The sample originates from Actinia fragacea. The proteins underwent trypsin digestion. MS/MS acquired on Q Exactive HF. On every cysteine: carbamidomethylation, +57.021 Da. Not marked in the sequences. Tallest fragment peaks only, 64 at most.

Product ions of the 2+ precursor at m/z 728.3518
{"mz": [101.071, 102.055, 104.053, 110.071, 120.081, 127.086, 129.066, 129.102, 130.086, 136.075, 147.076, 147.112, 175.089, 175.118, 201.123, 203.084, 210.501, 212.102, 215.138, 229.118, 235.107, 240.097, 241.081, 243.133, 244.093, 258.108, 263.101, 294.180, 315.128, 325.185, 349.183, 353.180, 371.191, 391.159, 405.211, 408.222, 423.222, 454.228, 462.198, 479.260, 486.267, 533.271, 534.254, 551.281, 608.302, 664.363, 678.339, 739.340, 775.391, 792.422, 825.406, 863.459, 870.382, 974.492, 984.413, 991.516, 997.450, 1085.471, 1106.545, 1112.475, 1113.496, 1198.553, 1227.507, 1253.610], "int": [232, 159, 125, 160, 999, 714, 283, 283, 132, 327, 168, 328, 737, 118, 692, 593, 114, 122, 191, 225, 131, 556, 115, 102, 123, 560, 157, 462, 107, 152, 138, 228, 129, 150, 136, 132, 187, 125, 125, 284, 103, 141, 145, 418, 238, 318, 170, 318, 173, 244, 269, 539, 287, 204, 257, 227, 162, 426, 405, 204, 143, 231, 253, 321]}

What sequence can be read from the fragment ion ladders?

Precursor neutral mass is 1454.689 Da (m/z 728.3518, charge state 2+).

For the y series, read from the C-terminus and start from water plus a proton (19.018):
y1 147.112: +128.094 = K
y2 294.180: +147.068 = F
y3 423.222: +129.042 = E
y4 551.281: +128.059 = Q
y5 664.363: +113.082 = L/I
y6 792.422: +128.059 = Q
y7 863.459: +71.037 = A
y8 991.516: +128.057 = Q
y9 1106.545: +115.029 = D
y10 1253.610: +147.065 = F
What remains between the final y ion and the whole peptide (MH+)? 202.09 = a gap that fits A + M, or T + T (order open)

Putting the steps together: [202.09 Da]FDQAQLQEFK. This is not a full sequence. Leu and Ile weigh the same, so both are written L.

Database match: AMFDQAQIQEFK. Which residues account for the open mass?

AM weighs 202.078, for the gap of 202.09.
Calculated mass 1454.686 Da; observed 1454.689 Da.

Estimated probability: 99%
Peak assignments: Q immonium 101.071; E immonium 102.055; M immonium 104.053; F immonium 120.081; y_1-H2O 129.102; y_1-NH3 130.086; y_1 147.112; a_2 175.089; b_2 203.084; FD-CO internal 235.107; QE-H2O internal 240.097; DQ internal 244.093; QE internal 258.108; FD internal 263.101; y_2 294.180; DQA internal 315.128; IQE-H2O internal 353.180; IQE internal 371.191; FDQ internal 391.159; y_3-H2O 405.211; y_3 423.222; FDQA internal 462.198; y_4-H2O 533.271; y_4-NH3 534.254; y_4 551.281; y_5 664.363; y_6-NH3 775.391; y_6 792.422; y_7 863.459; y_8-NH3 974.492; y_8 991.516; y_9 1106.545; y_10 1253.610